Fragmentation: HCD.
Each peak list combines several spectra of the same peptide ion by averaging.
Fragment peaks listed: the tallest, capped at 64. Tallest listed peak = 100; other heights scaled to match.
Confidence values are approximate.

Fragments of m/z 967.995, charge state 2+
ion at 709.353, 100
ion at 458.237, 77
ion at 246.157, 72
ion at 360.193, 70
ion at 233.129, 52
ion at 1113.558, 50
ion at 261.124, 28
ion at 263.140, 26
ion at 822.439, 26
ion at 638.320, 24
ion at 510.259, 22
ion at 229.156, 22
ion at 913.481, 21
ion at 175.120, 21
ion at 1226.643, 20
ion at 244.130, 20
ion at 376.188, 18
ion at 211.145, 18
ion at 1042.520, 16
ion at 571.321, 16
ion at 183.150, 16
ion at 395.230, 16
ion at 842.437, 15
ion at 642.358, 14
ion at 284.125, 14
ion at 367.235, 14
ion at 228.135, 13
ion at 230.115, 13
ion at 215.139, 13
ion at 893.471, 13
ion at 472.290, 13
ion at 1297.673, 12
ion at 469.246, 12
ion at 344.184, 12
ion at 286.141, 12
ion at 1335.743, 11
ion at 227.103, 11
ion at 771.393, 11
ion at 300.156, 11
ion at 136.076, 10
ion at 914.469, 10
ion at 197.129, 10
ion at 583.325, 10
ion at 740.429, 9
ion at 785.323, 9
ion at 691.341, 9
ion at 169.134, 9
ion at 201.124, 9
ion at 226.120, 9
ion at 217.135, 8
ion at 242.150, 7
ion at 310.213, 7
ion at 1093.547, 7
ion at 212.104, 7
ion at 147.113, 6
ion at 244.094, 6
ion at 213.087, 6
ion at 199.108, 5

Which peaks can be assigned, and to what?
175.120 [y1], 183.150 [int. IP-28], 197.129 [a2], 211.145 [int. IP], 213.087 [int. PD], 244.094 [int. DQ], 246.157 [y2], 284.125 [int. PDA], 286.141 [int. GLD], 367.235 [a4], 395.230 [b4], 458.237 [y4], 510.259 [b5], 571.321 [y5], 638.320 [b6], 642.358 [y6], 691.341 [b7-18], 709.353 [b7], 771.393 [y7], 822.439 [b8], 842.437 [y8], 893.471 [b9], 913.481 [y9], 914.469 [y9 iso1], 1042.520 [y10], 1093.547 [b11], 1113.558 [y11], 1226.643 [y12], 1297.673 [y13]

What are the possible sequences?
1. E(-18.01)LGLDQAIAEAAEAIPDAR, probability 99%

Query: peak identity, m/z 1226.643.
The ion observed at m/z 1226.643 is y12. It represents the last 12 residues (IAEAAEAIPDAR), charge 1+.

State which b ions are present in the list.
b4, b5, b6, b7, b8, b9 and b11.

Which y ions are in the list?
y1, y2, y4, y5, y6, y7, y8, y9, y10, y11, y12 and y13.